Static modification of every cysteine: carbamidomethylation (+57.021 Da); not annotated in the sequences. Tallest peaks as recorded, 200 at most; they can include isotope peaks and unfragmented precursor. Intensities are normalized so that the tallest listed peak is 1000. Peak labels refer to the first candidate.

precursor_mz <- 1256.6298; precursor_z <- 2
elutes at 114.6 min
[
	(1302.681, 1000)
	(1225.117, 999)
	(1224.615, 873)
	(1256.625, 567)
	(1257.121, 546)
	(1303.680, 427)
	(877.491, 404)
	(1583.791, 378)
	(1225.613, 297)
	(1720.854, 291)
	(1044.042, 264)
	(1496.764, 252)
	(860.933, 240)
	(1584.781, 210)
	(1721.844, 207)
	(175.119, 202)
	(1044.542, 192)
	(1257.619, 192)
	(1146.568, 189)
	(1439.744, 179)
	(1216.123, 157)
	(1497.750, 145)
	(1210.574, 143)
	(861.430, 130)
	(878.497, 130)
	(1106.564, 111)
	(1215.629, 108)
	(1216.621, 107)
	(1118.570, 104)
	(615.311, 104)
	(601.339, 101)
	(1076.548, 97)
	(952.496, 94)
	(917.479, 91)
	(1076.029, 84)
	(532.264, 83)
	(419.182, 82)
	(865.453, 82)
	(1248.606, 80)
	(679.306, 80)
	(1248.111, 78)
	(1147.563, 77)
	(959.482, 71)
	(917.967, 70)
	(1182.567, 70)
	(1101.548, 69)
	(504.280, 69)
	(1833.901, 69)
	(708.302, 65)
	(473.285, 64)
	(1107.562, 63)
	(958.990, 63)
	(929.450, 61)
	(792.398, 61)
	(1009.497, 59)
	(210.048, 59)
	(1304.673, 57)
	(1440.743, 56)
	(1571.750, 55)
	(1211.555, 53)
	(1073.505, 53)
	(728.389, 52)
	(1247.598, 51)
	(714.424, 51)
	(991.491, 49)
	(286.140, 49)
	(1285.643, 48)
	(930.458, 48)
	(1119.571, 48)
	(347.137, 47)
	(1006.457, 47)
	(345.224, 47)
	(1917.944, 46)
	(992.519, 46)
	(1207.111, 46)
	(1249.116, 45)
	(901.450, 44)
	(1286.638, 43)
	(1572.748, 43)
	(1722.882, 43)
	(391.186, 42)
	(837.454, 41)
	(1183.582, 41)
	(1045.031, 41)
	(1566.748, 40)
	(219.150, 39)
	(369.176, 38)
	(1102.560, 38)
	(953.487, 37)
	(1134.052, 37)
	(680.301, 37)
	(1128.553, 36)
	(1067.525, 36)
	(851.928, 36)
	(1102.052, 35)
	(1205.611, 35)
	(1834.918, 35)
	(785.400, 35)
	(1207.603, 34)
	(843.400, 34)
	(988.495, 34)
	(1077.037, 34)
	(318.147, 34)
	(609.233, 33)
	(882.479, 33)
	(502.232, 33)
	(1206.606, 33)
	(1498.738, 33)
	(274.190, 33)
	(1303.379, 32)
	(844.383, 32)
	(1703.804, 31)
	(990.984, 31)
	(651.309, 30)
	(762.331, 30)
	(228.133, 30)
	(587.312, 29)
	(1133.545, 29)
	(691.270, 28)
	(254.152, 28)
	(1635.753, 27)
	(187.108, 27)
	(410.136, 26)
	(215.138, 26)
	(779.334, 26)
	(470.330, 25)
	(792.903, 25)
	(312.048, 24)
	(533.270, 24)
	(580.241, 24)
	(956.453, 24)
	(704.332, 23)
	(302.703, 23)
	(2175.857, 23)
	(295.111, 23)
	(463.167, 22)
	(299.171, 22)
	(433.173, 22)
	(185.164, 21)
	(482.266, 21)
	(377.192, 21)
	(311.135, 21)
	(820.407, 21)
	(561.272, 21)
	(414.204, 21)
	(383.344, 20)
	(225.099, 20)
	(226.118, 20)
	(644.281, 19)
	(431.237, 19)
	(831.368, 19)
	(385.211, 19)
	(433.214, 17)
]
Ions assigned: 175.119: y1, 219.150: a2, 225.099: int. HS, 274.190: y2, 286.140: int. DGL, 299.171: int. QAV, 318.147: int. GLM(+15.99), 345.224: y3, 385.211: int. VDGL, 433.173: int. DGLM(+15.99), 473.285: y4, 533.270: int. YIQQ, 601.339: y5, 615.311: b6-64, 679.306: b6, 714.424: y6, 792.398: b7, 851.928: y15-18(2+), 860.933: y15(2+), 861.430: y15(2+) iso1, 865.453: b8-64, 877.491: y7, 878.497: y7 iso1, 917.479: y16(2+), 929.450: b8, 930.458: b8 iso1, 956.453: b17(2+), 958.990: y17-64(2+), 990.984: y17(2+), 991.491: y17(2+) iso1, 992.519: y8, 1044.042: y19-64(2+), 1044.542: y19-64(2+) iso1, 1067.525: y19-17(2+), 1073.505: b10, 1076.029: y19(2+), 1106.564: y9, 1107.562: y9 iso1, 1133.545: y20(2+), 1134.052: y20(2+) iso1, 1146.568: b11-64, 1147.563: b11-64 iso1, 1182.567: a11, 1205.611: y10, 1206.606: y10 iso1, 1207.603: y10 iso2, 1210.574: b11, 1247.598: prec-18(2+), 1256.625: prec(2+), 1257.121: prec(2+) iso1, 1257.619: prec(2+) iso2, 1285.643: y11-17, 1286.638: y11-17 iso1, 1302.681: y11, 1303.680: y11 iso1, 1304.673: y11 iso2, 1439.744: y12, 1440.743: y12 iso1, 1496.764: y13, 1566.748: y14-17, 1571.750: b15-64, 1572.748: b15-64 iso1, 1583.791: y14, 1584.781: y14 iso1, 1635.753: b15, 1703.804: y15-17, 1720.854: y15, 1721.844: y15 iso1, 1833.901: y16, 1834.918: y16 iso1
Peptide call: FVDGLM(+15.99)IHSGHPVNDYIQQAVR
Estimated confidence: 99%
Chemical formula: C111H170N32O33S
Calculated mass: 2511.2329 Da
Matched intensity: 60%
Neutral mass: 2511.245 Da

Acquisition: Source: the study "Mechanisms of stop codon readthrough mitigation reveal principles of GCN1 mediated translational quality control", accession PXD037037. Species listed for the study: Caenorhabditis elegans and Homo sapiens. The sample was digested using trypsin. The fragmentation method was HCD, and the measurements were made on Q Exactive HF.